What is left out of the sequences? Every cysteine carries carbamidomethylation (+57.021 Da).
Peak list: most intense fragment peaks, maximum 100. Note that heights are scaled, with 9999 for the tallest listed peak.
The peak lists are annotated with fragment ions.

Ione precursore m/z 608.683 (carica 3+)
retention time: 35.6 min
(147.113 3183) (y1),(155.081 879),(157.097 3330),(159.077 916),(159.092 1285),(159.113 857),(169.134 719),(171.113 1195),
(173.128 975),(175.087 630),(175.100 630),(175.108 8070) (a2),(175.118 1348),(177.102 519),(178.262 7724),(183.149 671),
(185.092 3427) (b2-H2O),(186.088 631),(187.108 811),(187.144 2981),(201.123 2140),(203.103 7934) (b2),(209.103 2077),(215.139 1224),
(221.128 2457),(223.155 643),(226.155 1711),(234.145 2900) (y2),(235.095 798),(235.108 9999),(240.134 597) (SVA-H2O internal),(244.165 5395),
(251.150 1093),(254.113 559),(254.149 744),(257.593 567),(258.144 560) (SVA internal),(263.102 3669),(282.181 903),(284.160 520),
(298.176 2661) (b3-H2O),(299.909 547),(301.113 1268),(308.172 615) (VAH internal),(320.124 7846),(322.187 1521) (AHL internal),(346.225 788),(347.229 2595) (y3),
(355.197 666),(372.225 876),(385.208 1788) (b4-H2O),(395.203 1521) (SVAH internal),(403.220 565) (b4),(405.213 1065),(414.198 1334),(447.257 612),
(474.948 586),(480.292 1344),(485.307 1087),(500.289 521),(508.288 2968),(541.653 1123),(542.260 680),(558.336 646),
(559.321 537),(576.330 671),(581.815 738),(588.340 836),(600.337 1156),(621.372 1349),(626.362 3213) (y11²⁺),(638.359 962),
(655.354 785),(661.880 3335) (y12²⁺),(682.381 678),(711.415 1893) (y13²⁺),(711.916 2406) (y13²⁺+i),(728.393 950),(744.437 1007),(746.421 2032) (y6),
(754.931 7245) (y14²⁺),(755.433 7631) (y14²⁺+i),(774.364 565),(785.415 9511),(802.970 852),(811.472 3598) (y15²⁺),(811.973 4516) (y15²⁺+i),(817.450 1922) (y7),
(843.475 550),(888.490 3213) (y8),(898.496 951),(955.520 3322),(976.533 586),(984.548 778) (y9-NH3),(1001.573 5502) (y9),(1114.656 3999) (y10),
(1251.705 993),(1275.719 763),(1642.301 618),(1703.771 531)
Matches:
1. TTISVAHLLAARQDLSK | 0.99
Chemical formula: C79H138N24O25
Backbone bonds with an ion: 13 of 16
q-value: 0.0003
Neutral mass: 1823.027 Da

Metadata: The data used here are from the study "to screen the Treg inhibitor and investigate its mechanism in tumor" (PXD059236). The sample material stems from Homo sapiens. 293T-RUNX1-Clu-Myc cells pretreated with MG132 (5 µM, 1 h), then Lac for 6 h; anti-RUNX1 or IgG immunoprecipitation, SDS-PAGE with silver staining, gel strips cut into 2 mm slices, in-gel digestion; Orbitrap Fusion Lumos LC-MS/MS. Experimental condition: strain: HEK293T expressing RUNX1-Clu-Myc; genotype: overexpression of RUNX1-Clu-Myc; treatment: MG132 then Lanatoside C; dose: MG132 5 µM; time: MG132 1 h, then Lanatoside C 6 h. Cleavage enzyme: trypsin. The instrument was Orbitrap Fusion Lumos, and the fragmentation method was HCD.